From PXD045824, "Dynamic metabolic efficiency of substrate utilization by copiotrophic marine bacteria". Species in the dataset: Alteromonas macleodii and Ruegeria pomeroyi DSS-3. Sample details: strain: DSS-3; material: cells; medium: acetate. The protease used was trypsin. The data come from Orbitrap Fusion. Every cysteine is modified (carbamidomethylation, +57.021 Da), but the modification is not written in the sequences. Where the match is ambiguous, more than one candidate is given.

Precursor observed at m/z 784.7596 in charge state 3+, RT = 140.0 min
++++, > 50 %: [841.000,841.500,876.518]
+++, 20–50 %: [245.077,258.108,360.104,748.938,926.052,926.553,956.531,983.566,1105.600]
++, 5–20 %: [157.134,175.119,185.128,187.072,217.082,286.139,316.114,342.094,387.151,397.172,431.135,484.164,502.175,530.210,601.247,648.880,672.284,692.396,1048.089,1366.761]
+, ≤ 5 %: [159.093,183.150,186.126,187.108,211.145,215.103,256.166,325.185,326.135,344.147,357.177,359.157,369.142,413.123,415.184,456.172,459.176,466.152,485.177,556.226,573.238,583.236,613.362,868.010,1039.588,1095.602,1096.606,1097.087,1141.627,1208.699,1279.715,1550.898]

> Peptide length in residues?
22 residues long.

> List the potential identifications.
AADEDVAIALSALRPIVNWTAR
Probability: 0.99

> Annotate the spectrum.
157.134 is internal AI-CO, 159.093 is W immonium, 175.119 is y1, 183.150 is internal PI-CO, 185.128 is internal AI, 187.072 is internal AD, 187.108 is internal DV-CO, 211.145 is internal PI, 215.103 is internal DV, 217.082 is internal DE-CO, 245.077 is internal DE, 256.166 is internal AIA, 258.108 is b3, 286.139 is internal DVA, 316.114 is internal ADE, 326.135 is internal EDV-H2O, 342.094 is internal DED-H2O, 344.147 is internal EDV, 359.157 is a4, 360.104 is internal DED, 369.142 is b4-H2O, 387.151 is b4, 415.184 is internal EDVA, 484.164 is b5-H2O, 502.175 is b5, 583.236 is b6-H2O, 601.247 is b6, 613.362 is y10²⁺, 648.880 is y11²⁺, 672.284 is b7, 692.396 is y12²⁺, 748.938 is y13²⁺, 841.000 is y15²⁺, 841.500 is y15²⁺ iso1, 868.010 is y16-NH3²⁺, 876.518 is y16²⁺, 926.052 is y17²⁺, 926.553 is y17²⁺ iso1, 956.531 is y8, 983.566 is y18²⁺, 1048.089 is y19²⁺, 1095.602 is y9-NH3, 1096.606 is y9-NH3 iso1, 1097.087 is y20-NH3²⁺, 1105.600 is y20²⁺, 1208.699 is y10-NH3, 1366.761 is y12-NH3

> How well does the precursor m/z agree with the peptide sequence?
A theoretical m/z of 784.7605 puts the error at -1.2 ppm.